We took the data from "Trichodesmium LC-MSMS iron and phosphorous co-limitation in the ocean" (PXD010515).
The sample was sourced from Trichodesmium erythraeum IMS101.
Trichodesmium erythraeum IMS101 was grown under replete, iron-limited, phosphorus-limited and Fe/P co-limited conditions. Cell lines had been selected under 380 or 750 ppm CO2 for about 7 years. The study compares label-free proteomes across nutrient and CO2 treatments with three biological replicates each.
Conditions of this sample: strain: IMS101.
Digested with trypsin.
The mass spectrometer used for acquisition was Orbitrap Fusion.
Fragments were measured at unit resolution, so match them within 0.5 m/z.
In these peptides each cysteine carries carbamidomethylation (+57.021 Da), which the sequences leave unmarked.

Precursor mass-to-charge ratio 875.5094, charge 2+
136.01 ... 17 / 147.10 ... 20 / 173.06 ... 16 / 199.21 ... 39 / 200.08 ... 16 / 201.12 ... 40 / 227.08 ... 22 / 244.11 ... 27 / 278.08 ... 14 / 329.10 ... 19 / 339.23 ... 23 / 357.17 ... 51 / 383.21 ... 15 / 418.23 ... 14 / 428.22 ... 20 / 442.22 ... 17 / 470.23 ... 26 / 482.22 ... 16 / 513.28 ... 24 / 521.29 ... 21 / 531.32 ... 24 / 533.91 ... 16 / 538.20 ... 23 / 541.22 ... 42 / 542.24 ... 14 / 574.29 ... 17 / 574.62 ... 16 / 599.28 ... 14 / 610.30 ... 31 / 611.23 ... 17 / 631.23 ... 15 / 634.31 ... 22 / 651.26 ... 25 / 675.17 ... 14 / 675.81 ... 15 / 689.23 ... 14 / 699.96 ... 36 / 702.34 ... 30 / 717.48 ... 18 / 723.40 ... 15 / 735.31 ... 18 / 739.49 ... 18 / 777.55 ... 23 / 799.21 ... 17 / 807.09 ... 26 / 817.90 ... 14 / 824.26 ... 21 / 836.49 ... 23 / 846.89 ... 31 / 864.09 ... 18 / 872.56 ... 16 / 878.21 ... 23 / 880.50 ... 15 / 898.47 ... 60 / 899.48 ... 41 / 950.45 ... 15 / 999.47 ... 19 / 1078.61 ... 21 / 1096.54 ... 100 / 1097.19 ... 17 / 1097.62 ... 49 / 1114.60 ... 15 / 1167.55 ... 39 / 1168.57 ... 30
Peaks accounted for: 147.10 = y(1), 199.21 = a(2), 227.08 = b(2), 418.23 = y(4), 442.22 = a(5), 470.23 = b(5), 513.28 = y(5)-H2O, 531.32 = y(5), 702.34 = y(7), 723.40 = a(8), 880.50 = y(9)-H2O, 898.47 = y(9), 899.48 = y(9) iso1, 999.47 = y(10), 1078.61 = y(11)-H2O, 1096.54 = y(11), 1167.55 = y(12), 1168.57 = y(12) iso1
Matches: {"IIGGEIAPTPVGNLGLTK": "very high, 99%"}
Formula: C79H136N20O24
Calculated mass: 1749.0036 Da
Error: +0.3 ppm
Cleavages seen: 10 of 17
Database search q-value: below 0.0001
Source protein: Riboflavin biosynthesis protein RibD (Tery_1661, Q114Z2)
Position in protein: 325-342
Organism: Trichodesmium erythraeum
Measured neutral mass: 1749.004 Da